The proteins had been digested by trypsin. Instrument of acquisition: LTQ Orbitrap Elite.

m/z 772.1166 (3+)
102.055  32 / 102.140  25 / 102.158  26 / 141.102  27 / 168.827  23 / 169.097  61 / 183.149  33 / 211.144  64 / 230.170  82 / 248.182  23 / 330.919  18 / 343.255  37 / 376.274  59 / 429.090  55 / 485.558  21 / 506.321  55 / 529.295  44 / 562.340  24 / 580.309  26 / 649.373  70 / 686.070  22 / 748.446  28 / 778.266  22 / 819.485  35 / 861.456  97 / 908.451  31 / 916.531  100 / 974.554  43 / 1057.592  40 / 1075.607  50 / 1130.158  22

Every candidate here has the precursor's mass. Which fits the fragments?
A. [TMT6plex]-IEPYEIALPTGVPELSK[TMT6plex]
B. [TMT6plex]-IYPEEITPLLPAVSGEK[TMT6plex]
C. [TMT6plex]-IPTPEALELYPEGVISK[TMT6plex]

Option B, [TMT6plex]-IYPEEITPLLPAVSGEK[TMT6plex]. Matched fragment ions of the b and y series: 4 for A, 11 for B and 2 for C.

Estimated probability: 99%
Fragment assignments:
376.274,y1
562.340,y3
649.373,y4
748.446,y5
819.485,y6
916.531,y7
343.255,b1
506.321,b2
861.456,b5
974.554,b6
1075.607,b7
1057.592,b7-18
141.102,PA-28 internal
169.097,PA internal
183.149,PL-28 internal
211.144,PL internal
102.055,immonium E
230.170,intact tag